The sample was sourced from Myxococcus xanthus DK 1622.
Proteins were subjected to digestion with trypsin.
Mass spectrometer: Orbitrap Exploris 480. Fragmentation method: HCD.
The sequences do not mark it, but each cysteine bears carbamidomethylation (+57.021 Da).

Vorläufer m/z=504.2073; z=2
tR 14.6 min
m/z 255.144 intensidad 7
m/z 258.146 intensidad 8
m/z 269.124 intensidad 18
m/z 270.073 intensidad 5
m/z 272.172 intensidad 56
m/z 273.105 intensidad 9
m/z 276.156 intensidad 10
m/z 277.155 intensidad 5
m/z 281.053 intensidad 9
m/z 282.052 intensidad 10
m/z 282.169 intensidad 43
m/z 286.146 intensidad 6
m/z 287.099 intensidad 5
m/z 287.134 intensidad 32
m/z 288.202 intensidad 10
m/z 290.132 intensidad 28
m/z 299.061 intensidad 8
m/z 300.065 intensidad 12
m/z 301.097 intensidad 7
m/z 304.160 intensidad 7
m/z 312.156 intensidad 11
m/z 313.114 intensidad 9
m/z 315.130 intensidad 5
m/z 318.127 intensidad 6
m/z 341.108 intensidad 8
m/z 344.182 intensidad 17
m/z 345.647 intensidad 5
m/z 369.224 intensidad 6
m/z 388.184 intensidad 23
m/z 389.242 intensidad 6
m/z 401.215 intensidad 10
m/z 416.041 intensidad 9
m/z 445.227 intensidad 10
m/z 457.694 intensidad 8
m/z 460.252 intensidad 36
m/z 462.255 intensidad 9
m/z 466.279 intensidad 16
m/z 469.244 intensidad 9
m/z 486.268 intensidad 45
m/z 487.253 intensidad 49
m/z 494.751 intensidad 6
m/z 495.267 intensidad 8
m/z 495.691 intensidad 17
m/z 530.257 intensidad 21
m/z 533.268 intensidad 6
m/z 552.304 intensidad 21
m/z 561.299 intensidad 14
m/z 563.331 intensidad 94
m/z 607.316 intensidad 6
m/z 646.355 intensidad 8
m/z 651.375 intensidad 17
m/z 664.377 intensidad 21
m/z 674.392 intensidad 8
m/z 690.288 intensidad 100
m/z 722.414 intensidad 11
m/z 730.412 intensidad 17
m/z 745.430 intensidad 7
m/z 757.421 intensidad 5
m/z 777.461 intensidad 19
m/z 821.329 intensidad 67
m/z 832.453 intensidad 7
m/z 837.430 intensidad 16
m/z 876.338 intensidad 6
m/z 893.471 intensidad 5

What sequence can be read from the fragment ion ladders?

Taking the precursor at m/z 504.2073 with its charge of 2+, we get a neutral mass of 1006.400 Da.

In the y series, reading runs from the C-terminus and begins at water plus a proton (19.018):
y2 272.172: +253.154 = perhaps P + R (order unknown)
y3 401.215: +129.043 = E
y4 530.257: +129.042 = E
y5 690.288: +160.031 = C(+57.02)
y6 821.329: +131.041 = M
Last y ion to whole peptide (MH+): 186.08 = W

So far the sequence reads WMCEE[253.154], with masses in place of the unread parts.

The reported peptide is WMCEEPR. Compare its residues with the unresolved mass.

- PR: calculated 253.154, observed 253.154
Its calculated mass is 1006.400 Da, and the precursor gives 1006.400.

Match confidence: 99%
Annotation:
272.172: y(2) +PR
401.215: y(3) +E
530.257: y(4) +E
690.288: y(5) +C
345.647: y(5)^2+
821.329: y(6) +M
318.127: b(2) +WM
255.144: y(2)-NH3
290.132: a(2)
495.691: precursor-NH3^2+